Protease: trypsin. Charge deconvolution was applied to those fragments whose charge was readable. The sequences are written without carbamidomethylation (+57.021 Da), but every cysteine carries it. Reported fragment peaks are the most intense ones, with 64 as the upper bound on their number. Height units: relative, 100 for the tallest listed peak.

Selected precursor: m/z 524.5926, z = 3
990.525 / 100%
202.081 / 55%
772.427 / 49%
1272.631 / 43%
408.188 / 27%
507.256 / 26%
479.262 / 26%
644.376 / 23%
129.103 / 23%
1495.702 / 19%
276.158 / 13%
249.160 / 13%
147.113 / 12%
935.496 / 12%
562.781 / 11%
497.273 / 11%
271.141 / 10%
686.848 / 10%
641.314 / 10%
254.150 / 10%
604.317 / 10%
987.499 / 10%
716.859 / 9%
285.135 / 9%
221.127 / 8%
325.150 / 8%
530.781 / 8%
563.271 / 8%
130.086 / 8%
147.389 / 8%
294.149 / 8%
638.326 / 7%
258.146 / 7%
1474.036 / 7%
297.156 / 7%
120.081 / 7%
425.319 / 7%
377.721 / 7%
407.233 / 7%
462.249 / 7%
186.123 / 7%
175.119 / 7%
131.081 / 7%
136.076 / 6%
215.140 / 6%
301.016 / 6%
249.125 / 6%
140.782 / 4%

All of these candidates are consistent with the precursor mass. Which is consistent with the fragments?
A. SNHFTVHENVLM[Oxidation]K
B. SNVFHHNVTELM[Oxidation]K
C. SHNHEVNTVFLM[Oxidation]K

B, sequence SNVFHHNVTELM[Oxidation]K. Matching the b and y ions to the spectrum gives 4 for A, 6 for B and 3 for C.

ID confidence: 99%
Peak labels:
* 147.113 = y1
* 294.149 = y2
* 407.233 = y3
* 987.499 = y8
* 562.781 = y9(2+)
* 202.081 = b2
* 129.103 = y1-18
* 130.086 = y1-17
* 530.781 = y9-64(2+)
* 120.081 = F immonium